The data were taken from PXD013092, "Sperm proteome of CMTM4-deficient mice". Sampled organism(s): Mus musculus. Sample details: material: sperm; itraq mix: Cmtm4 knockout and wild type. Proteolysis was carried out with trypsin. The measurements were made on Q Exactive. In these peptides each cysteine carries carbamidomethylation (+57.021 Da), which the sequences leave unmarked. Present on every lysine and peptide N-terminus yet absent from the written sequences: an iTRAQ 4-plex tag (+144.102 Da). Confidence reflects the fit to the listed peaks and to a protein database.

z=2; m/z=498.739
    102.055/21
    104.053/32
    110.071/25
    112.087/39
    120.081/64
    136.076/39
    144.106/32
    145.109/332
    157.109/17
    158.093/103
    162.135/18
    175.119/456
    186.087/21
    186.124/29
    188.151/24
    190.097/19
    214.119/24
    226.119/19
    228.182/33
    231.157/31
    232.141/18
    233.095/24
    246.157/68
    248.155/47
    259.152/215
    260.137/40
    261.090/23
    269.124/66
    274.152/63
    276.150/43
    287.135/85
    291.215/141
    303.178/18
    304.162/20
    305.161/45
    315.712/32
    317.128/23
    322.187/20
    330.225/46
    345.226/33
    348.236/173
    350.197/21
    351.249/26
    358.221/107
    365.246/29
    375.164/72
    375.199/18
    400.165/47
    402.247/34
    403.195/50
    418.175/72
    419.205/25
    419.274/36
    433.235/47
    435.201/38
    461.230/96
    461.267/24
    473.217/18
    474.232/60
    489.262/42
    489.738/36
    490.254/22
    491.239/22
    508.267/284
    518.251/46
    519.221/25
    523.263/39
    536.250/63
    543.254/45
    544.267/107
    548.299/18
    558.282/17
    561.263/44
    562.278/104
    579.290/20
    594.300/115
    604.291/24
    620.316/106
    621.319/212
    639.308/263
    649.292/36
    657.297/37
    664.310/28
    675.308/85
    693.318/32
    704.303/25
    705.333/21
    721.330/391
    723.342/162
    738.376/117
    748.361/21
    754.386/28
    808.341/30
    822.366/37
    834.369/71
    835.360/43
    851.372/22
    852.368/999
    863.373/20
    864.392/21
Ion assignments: y1 = 175.119; y6 = 721.330; whole tag = 145.109; b4-H2O = 544.267; b4 = 562.278; y1-NH3 = 158.093; b3 = 461.230; y2-NH3 = 287.135; b5-H2O = 675.308; y3-NH3 = 418.175; y4 = 536.250; a3 = 433.235; a1 = 248.155; b1 = 276.150; immonium R-NH3 = 112.087; y3 = 435.201; b6 = 822.366; precursor-H2O(2+) = 489.738; immonium M = 104.053; b5 = 693.318; y5 = 664.310; y4-NH3 = 519.221; y6-NH3 = 704.303; immonium E = 102.055; y2 = 304.162; y1-H2O = 157.109
Assignment: MGQTMER
Assignment confidence: almost certain, 99%
Modified residues: only the fixed ones
Intensity explained: 33%